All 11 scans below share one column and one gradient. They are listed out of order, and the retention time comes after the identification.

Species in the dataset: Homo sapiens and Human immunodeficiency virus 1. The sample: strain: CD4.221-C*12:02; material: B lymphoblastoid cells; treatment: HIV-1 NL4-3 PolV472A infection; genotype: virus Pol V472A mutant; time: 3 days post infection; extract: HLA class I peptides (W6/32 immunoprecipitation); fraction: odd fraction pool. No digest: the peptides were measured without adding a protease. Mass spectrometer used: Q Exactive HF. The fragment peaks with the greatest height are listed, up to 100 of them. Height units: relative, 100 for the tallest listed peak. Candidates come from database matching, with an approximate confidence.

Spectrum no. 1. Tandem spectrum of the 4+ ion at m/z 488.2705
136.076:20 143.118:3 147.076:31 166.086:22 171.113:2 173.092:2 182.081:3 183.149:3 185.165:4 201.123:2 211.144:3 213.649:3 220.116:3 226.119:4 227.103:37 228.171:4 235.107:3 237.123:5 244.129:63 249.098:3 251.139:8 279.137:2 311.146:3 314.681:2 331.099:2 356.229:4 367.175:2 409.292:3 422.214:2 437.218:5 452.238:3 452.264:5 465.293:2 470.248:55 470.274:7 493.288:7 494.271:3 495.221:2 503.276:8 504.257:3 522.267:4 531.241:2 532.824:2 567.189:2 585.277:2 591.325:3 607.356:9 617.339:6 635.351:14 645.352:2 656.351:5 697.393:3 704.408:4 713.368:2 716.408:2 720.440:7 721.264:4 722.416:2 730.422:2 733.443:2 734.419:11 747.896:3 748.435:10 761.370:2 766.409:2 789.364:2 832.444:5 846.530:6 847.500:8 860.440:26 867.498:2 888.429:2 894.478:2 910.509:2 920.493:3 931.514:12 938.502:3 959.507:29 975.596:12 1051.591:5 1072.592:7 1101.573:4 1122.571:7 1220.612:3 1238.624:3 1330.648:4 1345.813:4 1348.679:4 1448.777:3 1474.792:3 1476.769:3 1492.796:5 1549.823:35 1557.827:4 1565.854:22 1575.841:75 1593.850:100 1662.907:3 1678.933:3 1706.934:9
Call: VKQHYGFVLYRTTLPQ
Probability correct: 99%
Peaks accounted for: 136.076 [imm Y], 147.076 [y1], 211.144 [b2-NH3], 226.119 [y2-H2O], 227.103 [y2-NH3], 228.171 [b2], 244.129 [y2], 356.229 [b3], 422.214 [b7-NH3^2], 465.293 [a4], 493.288 [b4], 522.267 [internal YRTT], 656.351 [b5], 697.393 [y6-H2O], 713.368 [b6], 832.444 [a7], 860.440 [b7], 931.514 [a8], 959.507 [b8], 1072.592 [b9], 1474.792 [b12-H2O], 1492.796 [b12], 1565.854 [a13], 1575.841 [b13-H2O], 1593.850 [b13], 1678.933 [a14], 1706.934 [b14]
Retention time: 49.4 min

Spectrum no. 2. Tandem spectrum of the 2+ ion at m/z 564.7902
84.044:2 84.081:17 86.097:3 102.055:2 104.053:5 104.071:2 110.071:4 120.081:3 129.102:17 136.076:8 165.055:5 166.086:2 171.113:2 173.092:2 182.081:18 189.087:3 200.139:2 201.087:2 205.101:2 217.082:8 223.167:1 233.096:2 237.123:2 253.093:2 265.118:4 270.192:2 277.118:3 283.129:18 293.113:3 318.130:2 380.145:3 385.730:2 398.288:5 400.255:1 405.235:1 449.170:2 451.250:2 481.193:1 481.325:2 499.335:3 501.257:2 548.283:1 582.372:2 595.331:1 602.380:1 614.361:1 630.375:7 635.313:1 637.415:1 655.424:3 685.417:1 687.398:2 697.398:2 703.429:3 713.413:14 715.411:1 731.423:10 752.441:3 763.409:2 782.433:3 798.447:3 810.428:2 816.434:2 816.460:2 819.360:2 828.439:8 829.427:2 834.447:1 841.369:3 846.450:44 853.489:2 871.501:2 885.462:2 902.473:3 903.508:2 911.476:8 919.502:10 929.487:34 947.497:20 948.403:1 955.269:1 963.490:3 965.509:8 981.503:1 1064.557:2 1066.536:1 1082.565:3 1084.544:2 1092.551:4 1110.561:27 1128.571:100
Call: RLKTMTDTY
Probability correct: 99%
Peaks accounted for: 84.081 [imm K-NH3], 86.097 [imm L/I], 104.053 [imm M], 136.076 [imm Y], 182.081 [y1], 265.118 [y2-H2O], 270.192 [b2], 283.129 [y2], 318.130 [internal TDT], 380.145 [y3-H2O], 398.288 [b3], 449.170 [internal TMTD], 481.193 [y4-H2O], 481.325 [b4-H2O], 499.335 [b4], 602.380 [a5], 630.375 [b5], 703.429 [a6], 713.413 [b6-H2O], 731.423 [b6], 828.439 [b7-H2O], 829.427 [b7-NH3], 841.369 [y7-H2O], 846.450 [b7], 919.502 [a8], 929.487 [b8-H2O], 947.497 [b8], 1128.571 [precursor]
Retention time: 33.1 min

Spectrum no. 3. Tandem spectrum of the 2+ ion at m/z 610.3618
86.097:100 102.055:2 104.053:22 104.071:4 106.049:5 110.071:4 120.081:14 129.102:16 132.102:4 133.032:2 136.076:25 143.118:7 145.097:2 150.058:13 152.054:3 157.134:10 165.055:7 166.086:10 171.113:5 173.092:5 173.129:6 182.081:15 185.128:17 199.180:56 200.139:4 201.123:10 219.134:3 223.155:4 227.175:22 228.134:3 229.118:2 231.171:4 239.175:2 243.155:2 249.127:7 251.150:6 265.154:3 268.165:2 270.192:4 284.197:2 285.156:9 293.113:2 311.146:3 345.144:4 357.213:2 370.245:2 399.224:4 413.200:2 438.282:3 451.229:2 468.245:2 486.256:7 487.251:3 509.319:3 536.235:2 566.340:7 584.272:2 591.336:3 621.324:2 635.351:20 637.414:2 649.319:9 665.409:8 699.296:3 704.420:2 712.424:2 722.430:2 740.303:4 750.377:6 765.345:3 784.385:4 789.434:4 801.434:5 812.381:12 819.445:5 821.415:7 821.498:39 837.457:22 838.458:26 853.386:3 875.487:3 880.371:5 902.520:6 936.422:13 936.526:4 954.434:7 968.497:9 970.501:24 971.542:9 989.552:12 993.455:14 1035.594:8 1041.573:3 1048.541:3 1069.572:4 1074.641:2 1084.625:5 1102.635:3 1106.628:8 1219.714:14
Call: IAVDPRHLSLV
Probability correct: 99%
Peaks accounted for: 86.097 [imm L/I], 110.071 [imm H], 157.134 [a2], 185.128 [b2], 231.171 [y2], 284.197 [b3], 399.224 [b4], 591.336 [internal PRHLS], 635.351 [b6-NH3], 704.420 [internal PRHLSL], 789.434 [b7], 821.498 [y7], 902.520 [b8], 936.526 [y8], 971.542 [b9-H2O], 989.552 [b9], 1035.594 [y9], 1074.641 [a10], 1084.625 [b10-H2O], 1102.635 [b10], 1106.628 [y10], 1219.714 [precursor]
Another precursor seems to contribute: IIIDKEYYY, charge 2, m/z 610.32; its peaks: 182.081 [y1], 227.175 [b2], 345.144 [y2], 712.424 [b6], 765.345 [y5], 875.487 [b7], 880.371 [y6], 993.455 [y7]
Retention time: 56.9 min

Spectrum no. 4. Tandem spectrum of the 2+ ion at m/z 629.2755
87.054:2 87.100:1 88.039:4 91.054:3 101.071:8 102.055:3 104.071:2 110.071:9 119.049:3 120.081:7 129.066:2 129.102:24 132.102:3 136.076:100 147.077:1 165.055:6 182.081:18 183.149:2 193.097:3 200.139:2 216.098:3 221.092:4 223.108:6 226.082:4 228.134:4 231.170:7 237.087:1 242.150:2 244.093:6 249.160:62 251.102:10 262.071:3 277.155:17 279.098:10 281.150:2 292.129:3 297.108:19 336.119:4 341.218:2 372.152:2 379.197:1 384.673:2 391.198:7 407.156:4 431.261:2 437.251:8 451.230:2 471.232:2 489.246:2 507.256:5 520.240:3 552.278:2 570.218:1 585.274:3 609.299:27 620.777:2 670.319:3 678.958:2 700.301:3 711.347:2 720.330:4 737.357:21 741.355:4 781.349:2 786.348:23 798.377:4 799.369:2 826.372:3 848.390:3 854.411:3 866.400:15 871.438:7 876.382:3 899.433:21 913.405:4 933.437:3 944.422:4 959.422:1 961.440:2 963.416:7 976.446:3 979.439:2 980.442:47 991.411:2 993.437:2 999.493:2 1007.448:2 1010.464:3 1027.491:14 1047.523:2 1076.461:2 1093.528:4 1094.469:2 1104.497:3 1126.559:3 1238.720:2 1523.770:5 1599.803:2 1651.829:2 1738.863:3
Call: YSKQYAGYDY
Probability correct: 99%
Peaks accounted for: 88.039 [imm D], 101.071 [imm Q], 136.076 [imm Y], 182.081 [y1], 223.108 [a2], 251.102 [b2], 279.098 [y2-H2O], 292.129 [internal YAG], 297.108 [y2], 336.119 [internal GYD], 379.197 [b3], 407.156 [internal AGYD], 489.246 [b4-H2O], 507.256 [b4], 570.218 [y5-H2O], 670.319 [b5], 741.355 [b6], 781.349 [b7-NH3], 798.377 [b7], 944.422 [b8-NH3], 961.440 [b8], 1007.448 [y8], 1076.461 [b9], 1094.469 [y9]
Another precursor seems to contribute: YLNEQGDRVY, charge 2, m/z 628.80; its peaks: 277.155 [b2], 281.150 [y2], 391.198 [b3], 437.251 [y3], 520.240 [b4], 552.278 [y4], 609.299 [y5], 737.357 [y6], 866.400 [y7], 976.446 [b8], 980.442 [y8], 1093.528 [y9]
Retention time: 42.3 min

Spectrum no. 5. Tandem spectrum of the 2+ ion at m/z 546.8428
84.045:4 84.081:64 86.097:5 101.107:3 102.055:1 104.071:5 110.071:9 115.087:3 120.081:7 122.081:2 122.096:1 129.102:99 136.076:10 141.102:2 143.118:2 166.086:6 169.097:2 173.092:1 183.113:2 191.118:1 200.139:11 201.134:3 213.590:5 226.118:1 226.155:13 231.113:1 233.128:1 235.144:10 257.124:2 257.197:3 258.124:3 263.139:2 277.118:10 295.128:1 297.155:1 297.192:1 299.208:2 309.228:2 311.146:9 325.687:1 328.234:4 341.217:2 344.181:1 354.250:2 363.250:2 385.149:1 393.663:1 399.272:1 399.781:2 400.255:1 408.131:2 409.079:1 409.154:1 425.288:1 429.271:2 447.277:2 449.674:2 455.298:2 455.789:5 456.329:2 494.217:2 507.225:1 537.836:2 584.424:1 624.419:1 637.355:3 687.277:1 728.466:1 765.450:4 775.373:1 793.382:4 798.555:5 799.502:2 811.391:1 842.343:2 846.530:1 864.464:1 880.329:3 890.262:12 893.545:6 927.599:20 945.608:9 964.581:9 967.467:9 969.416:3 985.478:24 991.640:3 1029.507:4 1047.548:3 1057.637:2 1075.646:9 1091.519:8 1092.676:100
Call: KAKKKTLEF
Probability correct: 99%
Peaks accounted for: 84.045 [imm E-H2O], 84.081 [imm K-NH3], 86.097 [imm L/I], 101.107 [a1], 102.055 [imm E], 120.081 [imm F], 166.086 [y1], 183.113 [b2-NH3], 200.139 [b2], 277.118 [y2-H2O], 295.128 [y2], 328.234 [b3], 399.781 [b7^2], 447.277 [y7^2], 455.298 [b8-H2O^2], 455.789 [b8-NH3^2], 456.329 [b4], 537.836 [precursor-H2O^2], 584.424 [b5], 637.355 [y5], 765.450 [y6], 798.555 [b7], 893.545 [y7], 927.599 [b8], 964.581 [y8], 1092.676 [precursor]
Retention time: 25.8 min

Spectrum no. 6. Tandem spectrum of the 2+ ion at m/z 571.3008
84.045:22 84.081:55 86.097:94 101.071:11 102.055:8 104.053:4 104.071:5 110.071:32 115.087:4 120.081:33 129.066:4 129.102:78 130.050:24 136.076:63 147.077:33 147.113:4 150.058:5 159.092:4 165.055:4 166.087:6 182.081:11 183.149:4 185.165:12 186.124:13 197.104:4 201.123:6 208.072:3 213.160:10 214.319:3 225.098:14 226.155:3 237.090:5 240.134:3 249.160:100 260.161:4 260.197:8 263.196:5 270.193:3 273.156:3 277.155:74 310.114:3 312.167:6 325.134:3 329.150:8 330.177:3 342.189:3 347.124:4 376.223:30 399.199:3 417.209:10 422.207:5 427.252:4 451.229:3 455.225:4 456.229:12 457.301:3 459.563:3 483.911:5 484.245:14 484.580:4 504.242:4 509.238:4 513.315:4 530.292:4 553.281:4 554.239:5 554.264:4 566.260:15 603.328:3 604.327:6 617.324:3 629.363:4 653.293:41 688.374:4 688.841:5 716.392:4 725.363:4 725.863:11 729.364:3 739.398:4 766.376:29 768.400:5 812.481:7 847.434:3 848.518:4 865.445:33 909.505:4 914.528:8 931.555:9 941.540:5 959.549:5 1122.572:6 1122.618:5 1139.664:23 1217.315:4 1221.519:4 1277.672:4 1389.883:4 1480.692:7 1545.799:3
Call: YIVLSGSGKSM
Probability correct: 99%
Peaks accounted for: 84.081 [imm K-NH3], 86.097 [imm L/I], 104.053 [imm M], 136.076 [imm Y], 150.058 [y1], 185.165 [internal IV-CO], 186.124 [internal GK], 201.123 [internal LS], 213.160 [internal IV], 237.090 [y2], 249.160 [a2], 273.156 [internal SGK], 277.155 [b2], 330.177 [internal GSGK], 376.223 [b3], 422.207 [y4], 509.238 [y5], 566.260 [y6], 653.293 [y7], 766.376 [y8], 847.434 [y9-H2O], 865.445 [y9]
Retention time: 46.3 min

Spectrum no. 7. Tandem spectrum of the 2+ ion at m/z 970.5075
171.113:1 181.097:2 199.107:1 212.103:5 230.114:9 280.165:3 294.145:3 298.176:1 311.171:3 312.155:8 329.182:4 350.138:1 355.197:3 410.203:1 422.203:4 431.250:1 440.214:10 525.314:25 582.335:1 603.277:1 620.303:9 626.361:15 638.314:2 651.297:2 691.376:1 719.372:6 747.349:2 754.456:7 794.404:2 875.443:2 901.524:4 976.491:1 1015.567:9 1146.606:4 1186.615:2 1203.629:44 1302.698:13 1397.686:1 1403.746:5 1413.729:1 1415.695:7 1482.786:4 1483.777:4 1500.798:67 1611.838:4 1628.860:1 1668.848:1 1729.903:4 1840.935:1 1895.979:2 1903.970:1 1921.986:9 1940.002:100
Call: [-17.0265]-QVTQPTVGMNFKTPRGPV
Probability correct: 99%
Peaks accounted for: 171.113 [internal PT-CO], 181.097 [internal PT-H2O], 199.107 [internal PT], 212.103 [internal TQ-H2O], 230.114 [internal TQ], 280.165 [internal PTV-H2O], 294.145 [b3-H2O], 298.176 [internal PTV], 311.171 [internal VTQ-H2O], 312.155 [b3], 329.182 [internal VTQ], 355.197 [internal PTVG], 422.203 [b4-H2O], 440.214 [b4], 525.314 [y5], 620.303 [b6-H2O], 626.361 [y6], 638.314 [b6], 719.372 [b7-H2O], 754.456 [y7], 794.404 [b8], 901.524 [y8], 1015.567 [y9], 1146.606 [y10], 1203.629 [y11], 1302.698 [y12], 1397.686 [b13-H2O], 1403.746 [y13], 1415.695 [b13], 1482.786 [y14-H2O], 1483.777 [y14-NH3], 1500.798 [y14], 1611.838 [y15-NH3], 1628.860 [y15], 1668.848 [b15], 1729.903 [y16], 1940.002 [precursor]
Retention time: 60.0 min

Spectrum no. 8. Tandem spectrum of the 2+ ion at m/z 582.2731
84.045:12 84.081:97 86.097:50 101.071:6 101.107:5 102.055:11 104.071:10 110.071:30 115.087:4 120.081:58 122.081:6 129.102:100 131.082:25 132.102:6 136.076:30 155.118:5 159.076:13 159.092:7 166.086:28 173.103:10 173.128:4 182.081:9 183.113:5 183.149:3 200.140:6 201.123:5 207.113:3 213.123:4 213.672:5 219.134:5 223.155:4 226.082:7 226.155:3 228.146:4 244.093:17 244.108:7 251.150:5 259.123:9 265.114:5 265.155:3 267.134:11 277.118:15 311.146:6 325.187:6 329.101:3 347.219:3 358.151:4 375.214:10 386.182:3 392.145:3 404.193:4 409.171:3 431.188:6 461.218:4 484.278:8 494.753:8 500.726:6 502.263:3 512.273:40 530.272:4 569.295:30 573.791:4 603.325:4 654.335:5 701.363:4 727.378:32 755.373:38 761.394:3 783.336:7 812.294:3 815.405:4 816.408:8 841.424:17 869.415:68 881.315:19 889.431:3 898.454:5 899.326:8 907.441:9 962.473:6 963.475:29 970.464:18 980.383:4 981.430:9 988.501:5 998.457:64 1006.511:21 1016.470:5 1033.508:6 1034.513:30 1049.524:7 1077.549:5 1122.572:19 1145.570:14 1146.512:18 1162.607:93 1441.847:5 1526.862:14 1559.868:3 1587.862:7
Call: RAFHGWNEF
Probability correct: 99%
Peaks accounted for: 84.045 [imm E-H2O], 102.055 [imm E], 110.071 [imm H], 120.081 [imm F], 159.092 [imm W], 166.086 [y1], 228.146 [b2], 277.118 [y2-H2O], 347.219 [a3], 358.151 [internal GWN], 375.214 [b3], 392.145 [y3-NH3], 409.171 [y3], 484.278 [a4], 512.273 [b4], 569.295 [b5], 727.378 [a6], 755.373 [b6], 841.424 [a7], 869.415 [b7], 970.464 [a8], 981.430 [b8-NH3], 998.457 [b8]
Another precursor seems to contribute: KAFNYRSYL, charge 2, m/z 581.31; its peaks: 132.102 [y1], 200.140 [b2], 701.363 [y5], 815.405 [y6], 962.473 [y7], 1033.508 [y8]
Retention time: 46.7 min

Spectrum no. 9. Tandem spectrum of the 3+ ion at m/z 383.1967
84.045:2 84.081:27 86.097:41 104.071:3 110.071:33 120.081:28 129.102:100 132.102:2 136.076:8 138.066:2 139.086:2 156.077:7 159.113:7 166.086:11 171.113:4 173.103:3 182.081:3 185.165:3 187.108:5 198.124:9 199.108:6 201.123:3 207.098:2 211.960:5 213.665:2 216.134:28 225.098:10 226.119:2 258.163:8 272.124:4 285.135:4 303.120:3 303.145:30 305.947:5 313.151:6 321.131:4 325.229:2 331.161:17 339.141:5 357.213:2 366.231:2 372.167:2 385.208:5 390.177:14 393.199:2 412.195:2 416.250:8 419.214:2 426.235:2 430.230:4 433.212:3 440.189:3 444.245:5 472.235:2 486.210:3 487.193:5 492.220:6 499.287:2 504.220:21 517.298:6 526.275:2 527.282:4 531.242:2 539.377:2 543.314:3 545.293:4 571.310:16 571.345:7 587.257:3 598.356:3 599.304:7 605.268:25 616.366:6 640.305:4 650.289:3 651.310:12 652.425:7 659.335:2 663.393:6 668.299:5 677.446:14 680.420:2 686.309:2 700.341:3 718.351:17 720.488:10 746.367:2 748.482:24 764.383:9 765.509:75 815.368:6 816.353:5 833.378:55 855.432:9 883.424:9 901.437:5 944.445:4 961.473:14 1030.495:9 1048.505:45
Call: VSKDLTNSHF
Probability correct: 99%
Peaks accounted for: 84.081 [imm K-NH3], 86.097 [imm L/I], 110.071 [imm H], 120.081 [imm F], 159.113 [a2], 166.086 [y1], 187.108 [b2], 285.135 [y2-H2O], 303.145 [y2], 313.151 [internal SKD-H2O], 321.131 [internal NSH-H2O], 331.161 [internal SKD], 339.141 [internal NSH], 357.213 [internal KDL], 372.167 [y3-H2O], 390.177 [y3], 430.230 [b4], 440.189 [internal TNSH], 444.245 [internal SKDL], 472.235 [y8-H2O^2], 486.210 [y4-H2O], 487.193 [y4-NH3], 504.220 [y4], 543.314 [b5], 587.257 [y5-H2O], 605.268 [y5], 700.341 [y6-H2O], 718.351 [y6], 815.368 [y7-H2O], 816.353 [y7-NH3], 833.378 [y7], 944.445 [y8-NH3], 961.473 [y8], 1030.495 [y9-H2O], 1048.505 [y9]
Retention time: 34.8 min

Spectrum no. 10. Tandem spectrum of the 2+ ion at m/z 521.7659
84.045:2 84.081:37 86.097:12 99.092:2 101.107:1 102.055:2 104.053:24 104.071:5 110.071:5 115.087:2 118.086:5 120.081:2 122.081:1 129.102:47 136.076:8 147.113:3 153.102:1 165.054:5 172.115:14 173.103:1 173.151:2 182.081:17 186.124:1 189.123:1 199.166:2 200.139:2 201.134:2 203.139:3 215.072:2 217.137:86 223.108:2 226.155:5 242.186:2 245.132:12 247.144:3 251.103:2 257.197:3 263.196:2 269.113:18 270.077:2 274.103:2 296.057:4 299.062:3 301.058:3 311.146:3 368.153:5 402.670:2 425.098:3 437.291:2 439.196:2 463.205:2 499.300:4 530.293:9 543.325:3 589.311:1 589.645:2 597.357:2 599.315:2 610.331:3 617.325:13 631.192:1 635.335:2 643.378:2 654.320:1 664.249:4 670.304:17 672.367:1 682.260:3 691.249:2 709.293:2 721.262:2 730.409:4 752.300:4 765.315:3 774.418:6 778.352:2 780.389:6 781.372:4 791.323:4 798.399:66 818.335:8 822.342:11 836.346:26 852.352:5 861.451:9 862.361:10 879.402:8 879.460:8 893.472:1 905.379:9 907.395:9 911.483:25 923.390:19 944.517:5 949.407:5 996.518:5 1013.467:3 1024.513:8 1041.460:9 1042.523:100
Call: MIKKSGESY
Probability correct: 99%
Peaks accounted for: 84.045 [imm E-H2O], 84.081 [imm K-NH3], 86.097 [imm L/I], 101.107 [imm K], 102.055 [imm E], 104.053 [imm M], 136.076 [imm Y], 182.081 [y1], 217.137 [a2], 245.132 [b2], 251.103 [y2-H2O], 269.113 [y2], 274.103 [internal SGE], 670.304 [y6], 774.418 [b7], 780.389 [y7-H2O], 781.372 [y7-NH3], 798.399 [y7], 861.451 [b8], 893.472 [y8-H2O], 911.483 [y8], 1042.523 [precursor]
Retention time: 26.2 min

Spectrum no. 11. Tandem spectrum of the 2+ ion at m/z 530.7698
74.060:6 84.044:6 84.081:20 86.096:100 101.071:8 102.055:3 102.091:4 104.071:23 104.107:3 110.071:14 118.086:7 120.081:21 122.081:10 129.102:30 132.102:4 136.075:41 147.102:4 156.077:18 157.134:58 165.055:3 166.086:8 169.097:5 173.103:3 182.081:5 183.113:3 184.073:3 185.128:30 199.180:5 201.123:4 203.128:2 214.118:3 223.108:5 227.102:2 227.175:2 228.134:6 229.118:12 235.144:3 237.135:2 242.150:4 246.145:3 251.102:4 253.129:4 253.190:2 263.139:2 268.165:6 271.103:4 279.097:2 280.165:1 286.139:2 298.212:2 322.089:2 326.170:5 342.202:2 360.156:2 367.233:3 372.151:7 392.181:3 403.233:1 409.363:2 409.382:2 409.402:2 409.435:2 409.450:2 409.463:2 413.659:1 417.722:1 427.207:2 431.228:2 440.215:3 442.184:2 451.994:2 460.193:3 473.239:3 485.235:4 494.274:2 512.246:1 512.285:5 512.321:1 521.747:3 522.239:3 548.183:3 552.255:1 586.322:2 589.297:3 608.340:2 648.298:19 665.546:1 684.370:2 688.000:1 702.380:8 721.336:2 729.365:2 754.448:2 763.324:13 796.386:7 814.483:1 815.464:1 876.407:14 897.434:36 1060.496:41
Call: AIIDYLTDH
Probability correct: 99%
Peaks accounted for: 74.060 [imm T], 86.096 [imm L/I], 110.071 [imm H], 136.075 [imm Y], 156.077 [y1], 157.134 [a2], 185.128 [b2], 199.180 [internal II-CO], 201.123 [internal ID-CO], 227.175 [internal II], 229.118 [internal ID], 251.102 [internal DY-CO], 271.103 [y2], 279.097 [internal DY], 298.212 [b3], 342.202 [internal IID], 372.151 [y3], 392.181 [internal IDY], 485.235 [y4], 648.298 [y5], 763.324 [y6], 876.407 [y7]
Retention time: 65.0 min